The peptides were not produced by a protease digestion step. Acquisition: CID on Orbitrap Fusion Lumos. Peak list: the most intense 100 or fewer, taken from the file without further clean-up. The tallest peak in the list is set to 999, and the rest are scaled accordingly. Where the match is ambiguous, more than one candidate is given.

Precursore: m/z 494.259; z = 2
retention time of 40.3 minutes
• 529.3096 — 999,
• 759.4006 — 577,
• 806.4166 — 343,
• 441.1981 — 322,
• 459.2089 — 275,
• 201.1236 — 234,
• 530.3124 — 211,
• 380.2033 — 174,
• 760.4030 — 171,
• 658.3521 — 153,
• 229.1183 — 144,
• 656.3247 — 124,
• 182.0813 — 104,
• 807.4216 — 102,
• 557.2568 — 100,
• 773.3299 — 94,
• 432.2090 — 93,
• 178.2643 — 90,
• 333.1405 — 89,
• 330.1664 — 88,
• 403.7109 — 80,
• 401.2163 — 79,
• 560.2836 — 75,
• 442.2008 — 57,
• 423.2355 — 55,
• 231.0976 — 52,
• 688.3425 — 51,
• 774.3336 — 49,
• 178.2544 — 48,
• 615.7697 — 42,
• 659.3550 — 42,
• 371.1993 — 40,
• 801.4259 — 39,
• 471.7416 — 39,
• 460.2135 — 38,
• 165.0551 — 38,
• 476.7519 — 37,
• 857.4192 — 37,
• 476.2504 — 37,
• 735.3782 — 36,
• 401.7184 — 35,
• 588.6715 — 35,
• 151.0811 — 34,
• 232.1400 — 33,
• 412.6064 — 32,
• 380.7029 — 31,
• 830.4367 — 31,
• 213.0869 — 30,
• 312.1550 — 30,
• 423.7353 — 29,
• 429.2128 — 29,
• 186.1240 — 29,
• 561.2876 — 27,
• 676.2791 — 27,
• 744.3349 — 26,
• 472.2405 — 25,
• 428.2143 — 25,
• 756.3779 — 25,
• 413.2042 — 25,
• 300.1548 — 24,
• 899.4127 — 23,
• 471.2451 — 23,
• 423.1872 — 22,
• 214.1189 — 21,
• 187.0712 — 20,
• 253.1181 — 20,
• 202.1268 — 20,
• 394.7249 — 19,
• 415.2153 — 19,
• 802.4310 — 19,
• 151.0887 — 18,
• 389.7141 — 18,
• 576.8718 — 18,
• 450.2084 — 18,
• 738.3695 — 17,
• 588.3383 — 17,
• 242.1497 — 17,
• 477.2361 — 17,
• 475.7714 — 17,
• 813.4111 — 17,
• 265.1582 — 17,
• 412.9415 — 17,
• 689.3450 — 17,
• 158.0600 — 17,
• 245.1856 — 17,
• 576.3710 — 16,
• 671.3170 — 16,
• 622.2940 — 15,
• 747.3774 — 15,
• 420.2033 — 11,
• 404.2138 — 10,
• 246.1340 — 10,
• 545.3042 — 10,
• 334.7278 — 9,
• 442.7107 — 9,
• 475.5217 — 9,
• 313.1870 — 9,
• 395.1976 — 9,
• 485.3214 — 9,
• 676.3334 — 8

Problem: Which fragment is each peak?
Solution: y5 = 529.3096; y7 = 759.4006; b4-H2O = 441.1981; b4 = 459.2089; a2 = 201.1236; y5 isotope = 530.3124; y7++ = 380.2033; y7 isotope = 760.4030; y6 = 658.3521; b2 = 229.1183; b3 = 330.1664; b4-H2O isotope = 442.2008; int TE = 231.0976; y6 isotope = 659.3550; y7-H2O++ = 371.1993; b4 isotope = 460.2135; y2 = 232.1400; y7++ isotope = 380.7029; int TE-H2O = 213.0869; b3-H2O = 312.1550; b7 = 756.3779; a2 isotope = 202.1268; b7-H2O = 738.3695; y5++ = 265.1582

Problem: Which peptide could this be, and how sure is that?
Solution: DITEPSIGR (high)

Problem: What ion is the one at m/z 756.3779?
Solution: The identity of the m/z 756.3779 peak is b7: the first 7 residues (DITEPSI), charge 1+.

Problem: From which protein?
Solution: Nidogen-1 (NID1, P14543), residues 996 to 1004.

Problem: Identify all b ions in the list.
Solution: b2, b3, b4 and b7.